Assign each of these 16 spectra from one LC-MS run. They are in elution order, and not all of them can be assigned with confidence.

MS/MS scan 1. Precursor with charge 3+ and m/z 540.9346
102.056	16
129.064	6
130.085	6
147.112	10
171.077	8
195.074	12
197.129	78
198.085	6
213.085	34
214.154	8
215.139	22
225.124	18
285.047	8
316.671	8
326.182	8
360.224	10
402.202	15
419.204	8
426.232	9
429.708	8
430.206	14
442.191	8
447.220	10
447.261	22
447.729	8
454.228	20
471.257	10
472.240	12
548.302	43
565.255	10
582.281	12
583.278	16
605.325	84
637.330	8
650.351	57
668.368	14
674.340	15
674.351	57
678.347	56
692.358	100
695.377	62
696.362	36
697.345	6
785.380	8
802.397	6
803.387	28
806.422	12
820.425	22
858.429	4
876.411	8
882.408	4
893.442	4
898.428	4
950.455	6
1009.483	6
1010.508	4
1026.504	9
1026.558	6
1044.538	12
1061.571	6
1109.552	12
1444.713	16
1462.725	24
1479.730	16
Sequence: none found
Neutral mass: 1619.782 Da

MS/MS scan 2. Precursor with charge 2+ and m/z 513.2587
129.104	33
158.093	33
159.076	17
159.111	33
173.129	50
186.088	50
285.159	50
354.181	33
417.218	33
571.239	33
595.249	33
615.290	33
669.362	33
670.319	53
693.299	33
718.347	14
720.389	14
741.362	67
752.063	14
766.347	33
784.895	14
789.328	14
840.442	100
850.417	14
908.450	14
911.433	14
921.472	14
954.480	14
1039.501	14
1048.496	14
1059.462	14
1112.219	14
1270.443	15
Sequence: NAVAVTYC(+57.02)K
Certainty: weak
Neutral mass: 1024.503 Da
Peaks accounted for: y1-H2O = 129.104; a2 = 158.093; b2 = 186.088; b3 = 285.159; y5 = 670.319; y6 = 741.362; y7 = 840.442

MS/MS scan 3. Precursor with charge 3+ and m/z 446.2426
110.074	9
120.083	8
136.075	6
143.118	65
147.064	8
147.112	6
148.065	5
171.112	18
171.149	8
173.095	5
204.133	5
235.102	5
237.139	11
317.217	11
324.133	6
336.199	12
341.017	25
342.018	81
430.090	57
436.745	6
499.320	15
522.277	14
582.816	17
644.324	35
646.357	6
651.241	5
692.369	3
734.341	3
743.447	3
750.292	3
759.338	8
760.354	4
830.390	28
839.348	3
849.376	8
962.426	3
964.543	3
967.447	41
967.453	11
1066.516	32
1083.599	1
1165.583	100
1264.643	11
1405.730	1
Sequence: not identified
Neutral mass: 1335.706 Da

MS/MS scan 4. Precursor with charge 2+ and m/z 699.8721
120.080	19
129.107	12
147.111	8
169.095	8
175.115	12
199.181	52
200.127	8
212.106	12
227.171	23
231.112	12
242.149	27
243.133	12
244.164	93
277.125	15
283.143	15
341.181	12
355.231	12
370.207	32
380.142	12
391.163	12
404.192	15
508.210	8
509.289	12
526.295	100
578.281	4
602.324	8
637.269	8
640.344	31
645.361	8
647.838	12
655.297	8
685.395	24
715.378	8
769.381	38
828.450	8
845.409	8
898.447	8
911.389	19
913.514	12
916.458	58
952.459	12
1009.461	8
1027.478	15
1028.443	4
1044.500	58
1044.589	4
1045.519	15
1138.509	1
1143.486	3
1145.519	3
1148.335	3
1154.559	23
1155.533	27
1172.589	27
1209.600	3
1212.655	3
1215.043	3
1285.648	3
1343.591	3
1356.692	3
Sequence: unidentified
Neutral mass: 1397.730 Da

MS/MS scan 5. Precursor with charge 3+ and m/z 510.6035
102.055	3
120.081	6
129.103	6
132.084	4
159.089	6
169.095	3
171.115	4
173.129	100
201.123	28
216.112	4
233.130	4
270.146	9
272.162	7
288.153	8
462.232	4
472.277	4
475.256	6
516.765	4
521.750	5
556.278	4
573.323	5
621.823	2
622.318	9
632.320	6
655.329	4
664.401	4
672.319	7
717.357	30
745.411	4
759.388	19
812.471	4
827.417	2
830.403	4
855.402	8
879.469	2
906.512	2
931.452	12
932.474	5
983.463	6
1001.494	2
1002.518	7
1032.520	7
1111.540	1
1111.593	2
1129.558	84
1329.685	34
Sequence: SLSIARSRHESMR
Certainty: weak
Neutral mass: 1528.789 Da
Peaks accounted for: immonium E = 102.055; a2 = 173.129; b2 = 201.123; b3-H2O = 270.146; internal-SIA = 272.162; b3 = 288.153; b5 = 472.277; y9-H2O(2+) = 556.278; y10(2+) = 621.823; y9-H2O = 1111.540; y9 = 1129.558; y11 = 1329.685

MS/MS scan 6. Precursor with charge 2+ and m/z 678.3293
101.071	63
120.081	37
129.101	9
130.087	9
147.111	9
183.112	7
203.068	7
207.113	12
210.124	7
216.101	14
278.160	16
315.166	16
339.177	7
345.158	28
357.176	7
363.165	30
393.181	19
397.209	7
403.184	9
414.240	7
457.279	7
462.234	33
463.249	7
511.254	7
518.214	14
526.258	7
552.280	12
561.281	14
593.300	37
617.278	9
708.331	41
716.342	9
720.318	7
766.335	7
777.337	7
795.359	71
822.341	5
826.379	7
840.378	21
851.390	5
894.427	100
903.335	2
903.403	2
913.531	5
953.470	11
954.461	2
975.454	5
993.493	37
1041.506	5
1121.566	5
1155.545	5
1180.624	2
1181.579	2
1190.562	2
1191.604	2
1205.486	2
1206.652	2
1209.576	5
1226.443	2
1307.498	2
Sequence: unknown
Neutral mass: 1354.644 Da

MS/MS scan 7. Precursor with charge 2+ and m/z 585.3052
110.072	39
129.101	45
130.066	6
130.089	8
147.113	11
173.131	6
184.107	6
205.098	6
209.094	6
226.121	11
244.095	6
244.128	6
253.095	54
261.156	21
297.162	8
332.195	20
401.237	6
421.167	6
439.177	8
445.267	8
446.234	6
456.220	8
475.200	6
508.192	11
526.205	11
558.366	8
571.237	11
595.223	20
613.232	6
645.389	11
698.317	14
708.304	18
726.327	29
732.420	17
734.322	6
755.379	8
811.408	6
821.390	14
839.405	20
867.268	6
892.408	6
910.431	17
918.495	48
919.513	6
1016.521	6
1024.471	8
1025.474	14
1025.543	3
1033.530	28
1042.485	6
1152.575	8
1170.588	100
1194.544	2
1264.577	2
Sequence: unassigned
Neutral mass: 1168.596 Da

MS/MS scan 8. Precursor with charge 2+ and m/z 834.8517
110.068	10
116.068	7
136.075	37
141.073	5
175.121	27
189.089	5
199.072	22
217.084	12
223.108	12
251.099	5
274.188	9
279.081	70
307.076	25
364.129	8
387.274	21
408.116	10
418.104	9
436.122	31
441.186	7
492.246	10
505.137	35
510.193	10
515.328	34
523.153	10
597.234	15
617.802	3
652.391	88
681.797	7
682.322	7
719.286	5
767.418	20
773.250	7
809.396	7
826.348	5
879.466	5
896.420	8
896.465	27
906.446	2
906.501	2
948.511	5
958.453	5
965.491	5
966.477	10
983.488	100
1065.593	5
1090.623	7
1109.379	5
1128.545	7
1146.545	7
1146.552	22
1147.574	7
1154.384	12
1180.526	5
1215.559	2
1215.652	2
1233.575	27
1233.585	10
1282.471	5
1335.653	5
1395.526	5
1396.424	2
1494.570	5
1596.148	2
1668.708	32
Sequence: unidentified
Neutral mass: 1667.689 Da

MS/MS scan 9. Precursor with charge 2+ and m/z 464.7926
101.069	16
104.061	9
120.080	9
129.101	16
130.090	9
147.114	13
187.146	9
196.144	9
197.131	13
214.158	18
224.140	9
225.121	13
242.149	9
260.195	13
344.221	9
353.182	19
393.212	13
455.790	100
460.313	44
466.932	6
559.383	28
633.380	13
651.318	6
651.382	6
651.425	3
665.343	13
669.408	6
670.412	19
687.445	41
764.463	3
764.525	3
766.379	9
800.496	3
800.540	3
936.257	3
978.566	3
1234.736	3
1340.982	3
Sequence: QLQVSLLK
Certainty: strong
Monoisotopic mass: 927.5753 Da
Share of listed intensity explained: 69%
Protein: argininosuccinate lyase (LOC101513178, A0A1S3E7A4)
Location: 193-200
Protein's organism: Cicer arietinum
Neutral mass: 927.571 Da
Peaks accounted for: y1-H2O = 129.101; y1 = 147.114; a2 = 214.158; b2-H2O = 224.140; b2-NH3 = 225.121; b2 = 242.149; y2 = 260.195; y6(2+) = 344.221; b3-NH3 = 353.182; p-H2O(2+) = 455.790; y4 = 460.313; y5 = 559.383; b6-H2O = 651.382; y6-NH3 = 670.412; y6 = 687.445; b7-H2O = 764.463; y7 = 800.540

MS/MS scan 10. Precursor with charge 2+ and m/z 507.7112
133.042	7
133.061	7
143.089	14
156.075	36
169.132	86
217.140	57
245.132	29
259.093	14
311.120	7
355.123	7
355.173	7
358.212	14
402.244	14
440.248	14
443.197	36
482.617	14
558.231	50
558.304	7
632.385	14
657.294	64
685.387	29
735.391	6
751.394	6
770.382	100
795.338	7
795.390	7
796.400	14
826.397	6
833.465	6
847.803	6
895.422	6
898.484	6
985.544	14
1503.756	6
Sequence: unassigned
Neutral mass: 1013.408 Da

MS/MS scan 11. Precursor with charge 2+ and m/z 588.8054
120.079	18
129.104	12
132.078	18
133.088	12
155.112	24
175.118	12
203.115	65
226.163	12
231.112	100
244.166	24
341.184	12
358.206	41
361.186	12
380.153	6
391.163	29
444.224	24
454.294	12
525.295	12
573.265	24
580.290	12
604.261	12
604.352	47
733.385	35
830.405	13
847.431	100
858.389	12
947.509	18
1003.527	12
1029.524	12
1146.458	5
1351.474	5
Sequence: VMVNVWAMAR
Certainty: moderate
Neutral mass: 1175.596 Da
Peaks accounted for: y1 = 175.118; b2 = 231.112; b4 = 444.224; b5-H2O = 525.295; p-NH3(2+) = 580.290; y6 = 733.385; y7-NH3 = 830.405; y7 = 847.431

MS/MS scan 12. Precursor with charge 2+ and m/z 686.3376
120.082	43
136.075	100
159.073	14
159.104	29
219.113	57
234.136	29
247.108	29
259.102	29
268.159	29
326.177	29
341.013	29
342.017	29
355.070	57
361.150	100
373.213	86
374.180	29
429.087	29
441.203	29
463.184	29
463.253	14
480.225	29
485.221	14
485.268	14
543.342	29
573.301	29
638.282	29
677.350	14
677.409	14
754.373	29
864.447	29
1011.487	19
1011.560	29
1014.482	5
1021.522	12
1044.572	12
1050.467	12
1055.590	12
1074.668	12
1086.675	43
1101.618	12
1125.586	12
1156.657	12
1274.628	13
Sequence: no confident match
Neutral mass: 1370.661 Da

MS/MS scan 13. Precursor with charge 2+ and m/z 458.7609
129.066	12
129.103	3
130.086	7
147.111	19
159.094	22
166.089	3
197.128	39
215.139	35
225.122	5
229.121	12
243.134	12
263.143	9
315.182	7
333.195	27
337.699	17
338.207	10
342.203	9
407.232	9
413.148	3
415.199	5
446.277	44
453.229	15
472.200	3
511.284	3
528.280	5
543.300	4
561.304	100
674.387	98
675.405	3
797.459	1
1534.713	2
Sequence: EILDLWK
Certainty: strong
Monoisotopic mass: 915.5066 Da
Share of listed intensity explained: 84%
Protein: phosphoserine phosphatase (LOC101498281, A0A1S2Y5X0)
Location: 77-83
Protein's organism: Cicer arietinum
Neutral mass: 915.507 Da
Peaks accounted for: y1-H2O = 129.103; y1-NH3 = 130.086; y1 = 147.111; immonium W = 159.094; a2 = 215.139; b2-H2O = 225.122; internal-LD = 229.121; b2 = 243.134; y2-H2O = 315.182; y2 = 333.195; y5(2+) = 337.699; b3-H2O = 338.207; internal-ILD = 342.203; internal-DLW = 415.199; y3 = 446.277; b4-H2O = 453.229; internal-LDLW = 528.280; y4-H2O = 543.300; y4 = 561.304; y5 = 674.387

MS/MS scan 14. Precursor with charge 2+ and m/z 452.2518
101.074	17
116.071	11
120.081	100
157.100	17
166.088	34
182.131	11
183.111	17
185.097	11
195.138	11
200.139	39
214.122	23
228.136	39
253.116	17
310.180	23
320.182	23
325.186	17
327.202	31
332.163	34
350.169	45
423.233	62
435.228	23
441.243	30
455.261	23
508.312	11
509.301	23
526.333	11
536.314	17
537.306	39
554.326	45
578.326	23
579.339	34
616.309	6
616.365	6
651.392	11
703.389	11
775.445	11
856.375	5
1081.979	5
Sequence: no peptide assigned
Neutral mass: 902.489 Da

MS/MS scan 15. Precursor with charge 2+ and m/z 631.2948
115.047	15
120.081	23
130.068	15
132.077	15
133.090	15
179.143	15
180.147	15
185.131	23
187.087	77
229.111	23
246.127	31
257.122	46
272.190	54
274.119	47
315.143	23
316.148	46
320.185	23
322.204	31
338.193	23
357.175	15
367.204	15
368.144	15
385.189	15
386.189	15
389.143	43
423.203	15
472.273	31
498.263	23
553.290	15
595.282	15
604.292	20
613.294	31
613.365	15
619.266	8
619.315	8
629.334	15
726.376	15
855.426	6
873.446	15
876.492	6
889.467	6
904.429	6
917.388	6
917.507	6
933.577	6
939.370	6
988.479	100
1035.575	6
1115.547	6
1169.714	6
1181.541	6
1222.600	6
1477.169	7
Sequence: unidentified
Neutral mass: 1260.575 Da

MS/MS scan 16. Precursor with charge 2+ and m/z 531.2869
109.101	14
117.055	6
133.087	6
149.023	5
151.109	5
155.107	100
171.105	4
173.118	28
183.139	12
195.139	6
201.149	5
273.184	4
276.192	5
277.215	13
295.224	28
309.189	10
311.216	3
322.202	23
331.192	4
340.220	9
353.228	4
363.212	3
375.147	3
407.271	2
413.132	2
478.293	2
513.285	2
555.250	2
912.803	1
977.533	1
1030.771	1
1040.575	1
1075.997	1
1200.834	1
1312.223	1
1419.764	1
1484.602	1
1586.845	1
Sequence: no reliable match
Neutral mass: 1060.559 Da

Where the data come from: Sample source (organism): Cicer arietinum. Phosphoproteome study of chickpea seeds across three sequential developmental phases (nutrient synthesis, accumulation and utilization), spanning the photoheterotrophic developing seed to mature and germinating seeds. TiO2-enriched phosphopeptides from each phase were analysed in triplicate. The protease here was trypsin. The instrument in this experiment was TripleTOF 6600.